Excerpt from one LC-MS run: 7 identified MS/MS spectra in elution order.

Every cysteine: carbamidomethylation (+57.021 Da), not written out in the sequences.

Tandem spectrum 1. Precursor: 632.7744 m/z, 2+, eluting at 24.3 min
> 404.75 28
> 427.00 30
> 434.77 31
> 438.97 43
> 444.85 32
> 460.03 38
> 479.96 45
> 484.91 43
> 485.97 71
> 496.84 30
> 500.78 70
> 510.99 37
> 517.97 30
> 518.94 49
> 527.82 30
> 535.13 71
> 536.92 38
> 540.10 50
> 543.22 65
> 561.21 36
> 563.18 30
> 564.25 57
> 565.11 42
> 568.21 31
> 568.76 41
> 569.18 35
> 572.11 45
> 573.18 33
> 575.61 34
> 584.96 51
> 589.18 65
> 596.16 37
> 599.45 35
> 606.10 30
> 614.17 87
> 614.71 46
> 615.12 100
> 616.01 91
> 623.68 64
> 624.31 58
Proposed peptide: HSSNHESHSSR
Chance of being right: 0.90
Runners-up: none
Formula: C48H73N21O20 | Share of listed intensity explained: 5% | Precursor neutral mass: 1263.534 Da
Annotated peaks: [(563.18, "b5"), (623.68, "precursor-18^2+")]

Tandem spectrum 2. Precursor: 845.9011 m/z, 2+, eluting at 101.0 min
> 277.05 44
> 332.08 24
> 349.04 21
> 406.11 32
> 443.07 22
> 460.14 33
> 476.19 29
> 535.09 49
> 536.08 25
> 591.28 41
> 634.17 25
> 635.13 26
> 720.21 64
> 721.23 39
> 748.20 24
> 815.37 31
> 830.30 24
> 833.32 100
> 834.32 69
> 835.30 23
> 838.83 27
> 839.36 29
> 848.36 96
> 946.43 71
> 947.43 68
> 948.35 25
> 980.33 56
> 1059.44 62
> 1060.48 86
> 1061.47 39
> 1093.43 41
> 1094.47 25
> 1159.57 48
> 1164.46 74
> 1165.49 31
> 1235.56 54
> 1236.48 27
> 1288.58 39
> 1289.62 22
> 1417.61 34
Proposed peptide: [Acetyl]-MTGAEVETGSQAKPDK
Chance of being right: 0.90
Runners-up: none
Formula: C69H115N19O28S | Share of listed intensity explained: 17% | Protein: G-protein coupled receptor-associated sorting protein 2 (Gprasp2, Q8BUY8) | Precursor neutral mass: 1689.788 Da
Annotated peaks: [(332.08, "b3"), (830.30, "y8"), (1060.48, "y10"), (1061.47, "y10 M+1"), (1159.57, "y11"), (1288.58, "y12"), (1289.62, "y12 M+1")]

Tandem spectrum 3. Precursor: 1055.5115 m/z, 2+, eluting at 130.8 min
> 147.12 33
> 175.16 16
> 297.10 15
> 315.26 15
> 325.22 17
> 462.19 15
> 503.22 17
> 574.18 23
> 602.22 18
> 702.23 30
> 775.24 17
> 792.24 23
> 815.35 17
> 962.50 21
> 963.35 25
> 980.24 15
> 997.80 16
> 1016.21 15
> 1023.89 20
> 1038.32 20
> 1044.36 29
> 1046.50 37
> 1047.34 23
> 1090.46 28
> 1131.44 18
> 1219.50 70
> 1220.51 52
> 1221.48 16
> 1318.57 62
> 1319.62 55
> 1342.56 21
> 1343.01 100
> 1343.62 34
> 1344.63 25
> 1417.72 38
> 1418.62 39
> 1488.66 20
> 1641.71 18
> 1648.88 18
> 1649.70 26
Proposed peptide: NTVM[Oxidation]CAVVEQFLQAEQAR
Chance of being right: 0.99
Runners-up: none
Formula: C88H144N26O30S2 | Share of listed intensity explained: 58% | Protein: E3 ubiquitin/ISG15 ligase TRIM25 (Trim25, Q61510) | Precursor neutral mass: 2109.008 Da
Annotated peaks: [(175.16, "y1"), (297.10, "b3-18"), (315.26, "b3"), (462.19, "b4"), (503.22, "y4"), (574.18, "y5"), (702.23, "y6"), (775.24, "b7-17"), (792.24, "b7"), (815.35, "y7"), (962.50, "y8"), (1046.50, "precursor-18^2+"), (1090.46, "y9"), (1131.44, "b10-17"), (1219.50, "y10"), (1220.51, "y10 M+1"), (1318.57, "y11"), (1319.62, "y11 M+1"), (1417.72, "y12"), (1418.62, "y12 M+1"), (1488.66, "y13"), (1648.88, "y14")]

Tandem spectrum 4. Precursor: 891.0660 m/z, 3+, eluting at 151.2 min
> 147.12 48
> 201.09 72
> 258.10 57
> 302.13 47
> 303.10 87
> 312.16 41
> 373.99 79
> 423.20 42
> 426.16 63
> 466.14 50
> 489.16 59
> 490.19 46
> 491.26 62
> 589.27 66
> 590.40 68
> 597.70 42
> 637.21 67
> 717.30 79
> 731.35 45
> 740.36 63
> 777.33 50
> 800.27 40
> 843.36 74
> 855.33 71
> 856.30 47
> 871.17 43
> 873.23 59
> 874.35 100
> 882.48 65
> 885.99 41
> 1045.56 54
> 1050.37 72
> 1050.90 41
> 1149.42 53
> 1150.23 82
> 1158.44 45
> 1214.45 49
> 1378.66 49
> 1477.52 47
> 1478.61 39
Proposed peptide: CVYITPM[Oxidation]EALAEQVYM[Oxidation]DWYEK
Chance of being right: 0.90
Runners-up: none
Formula: C120H175N25O38S3 | Share of listed intensity explained: 21% | Protein: U5 small nuclear ribonucleoprotein 200 kDa helicase (Snrnp200, Q6P4T2) | Precursor neutral mass: 2670.176 Da
Annotated peaks: [(147.12, "y1"), (423.20, "b3"), (597.70, "b10^2+"), (637.21, "b5"), (740.36, "y5"), (1050.37, "y7"), (1149.42, "y8"), (1477.52, "y11"), (1478.61, "y11 M+1")]

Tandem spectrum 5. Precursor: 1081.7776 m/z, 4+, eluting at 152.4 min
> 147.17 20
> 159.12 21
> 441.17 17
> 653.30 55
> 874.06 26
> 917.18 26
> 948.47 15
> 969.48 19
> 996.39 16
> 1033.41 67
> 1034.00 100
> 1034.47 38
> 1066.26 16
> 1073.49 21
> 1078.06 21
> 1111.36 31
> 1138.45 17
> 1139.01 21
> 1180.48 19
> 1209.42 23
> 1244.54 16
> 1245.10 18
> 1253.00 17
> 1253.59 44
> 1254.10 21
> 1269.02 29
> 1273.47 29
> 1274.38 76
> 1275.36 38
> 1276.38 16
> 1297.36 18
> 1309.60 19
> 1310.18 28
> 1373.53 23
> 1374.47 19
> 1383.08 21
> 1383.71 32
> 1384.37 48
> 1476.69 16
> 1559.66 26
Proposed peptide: TQLEHILLRPDTYIGSVEPLTQLM[Oxidation]WVYDEDVGM[Oxidation]NCR
Chance of being right: 0.90
Runners-up: none
Formula: C189H295N49O61S3 | Share of listed intensity explained: 59% | Protein: DNA topoisomerase 2-beta (Top2b, Q64511) | Precursor neutral mass: 4323.081 Da
Annotated peaks: [(159.12, "imm(W)"), (653.30, "y5"), (948.47, "b8"), (969.48, "b17^2+"), (996.39, "y8"), (1034.00, "b18^2+"), (1073.49, "b19-18^2+ or b19-17^2+"), (1111.36, "y9"), (1139.01, "b20^2+"), (1180.48, "b21-18^2+ or b21-17^2+"), (1253.59, "b22^2+"), (1274.38, "y10"), (1275.36, "y10 M+1"), (1310.18, "b23^2+"), (1373.53, "y11"), (1374.47, "y11 M+1"), (1383.71, "b24^2+"), (1384.37, "b35^3+"), (1476.69, "b25^2+"), (1559.66, "y12")]

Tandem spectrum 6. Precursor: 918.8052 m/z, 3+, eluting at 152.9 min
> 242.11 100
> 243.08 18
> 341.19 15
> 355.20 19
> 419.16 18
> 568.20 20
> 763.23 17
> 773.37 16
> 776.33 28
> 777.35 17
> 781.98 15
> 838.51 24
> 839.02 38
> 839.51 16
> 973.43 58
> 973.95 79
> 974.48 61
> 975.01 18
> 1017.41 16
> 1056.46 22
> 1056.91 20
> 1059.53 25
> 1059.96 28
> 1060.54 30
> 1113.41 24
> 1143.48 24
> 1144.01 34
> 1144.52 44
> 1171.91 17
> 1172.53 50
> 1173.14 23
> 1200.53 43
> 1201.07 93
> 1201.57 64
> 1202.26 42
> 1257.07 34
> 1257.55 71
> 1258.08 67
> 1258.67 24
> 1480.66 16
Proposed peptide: LQLGGPAGDPQQIDAYLEDLLKEDR
Chance of being right: 0.90
Runners-up: none
Formula: C120H192N32O42 | Share of listed intensity explained: 41% | Protein: MORC family CW-type zinc finger protein 1 (Morc1, Q9WVL5) | Precursor neutral mass: 2753.394 Da
Annotated peaks: [(242.11, "b2"), (355.20, "b3"), (419.16, "y3"), (773.37, "y6"), (781.98, "y21^3+"), (838.51, "y23^3+"), (973.95, "y16^2+"), (1017.41, "y8 or b11-17"), (1059.96, "y18^2+"), (1144.01, "y20^2+"), (1172.53, "y21^2+"), (1201.07, "y22^2+"), (1257.55, "y23^2+")]

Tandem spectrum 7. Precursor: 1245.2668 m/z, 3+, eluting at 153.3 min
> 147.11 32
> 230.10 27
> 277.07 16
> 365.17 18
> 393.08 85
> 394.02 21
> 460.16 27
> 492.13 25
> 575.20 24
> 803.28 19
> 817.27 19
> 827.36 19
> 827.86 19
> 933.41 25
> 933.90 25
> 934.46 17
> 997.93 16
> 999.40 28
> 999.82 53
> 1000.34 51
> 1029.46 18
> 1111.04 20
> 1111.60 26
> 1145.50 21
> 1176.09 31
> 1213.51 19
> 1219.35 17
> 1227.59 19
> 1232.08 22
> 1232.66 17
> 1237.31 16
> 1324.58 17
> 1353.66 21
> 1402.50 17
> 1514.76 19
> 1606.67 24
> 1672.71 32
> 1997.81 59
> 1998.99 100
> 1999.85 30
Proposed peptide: EFFVDDFEELLEVQQPDPNQPKPEGAQM[Oxidation]LATR
Chance of being right: 0.90
Runners-up: none
Formula: C165H249N41O56S | Share of listed intensity explained: 19% | Protein: Disco interacting protein 2 homolog C (Dip2c, E9PWR4) | Precursor neutral mass: 3732.779 Da
Annotated peaks: [(277.07, "b2"), (460.16, "y4"), (827.86, "y15^2+"), (933.90, "y17^2+"), (997.93, "y18^2+"), (1029.46, "b8"), (1111.04, "y20^2+"), (1232.08, "y22^2+"), (1353.66, "y24^2+"), (1606.67, "y28^2+")]

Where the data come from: Sampled organism(s): Mus musculus. Protein digestion was performed with trypsin. Instrument used: Orbitrap Fusion Lumos. Fragmentation used: HCD. The fragment scans are low resolution (about ±0.5 m/z).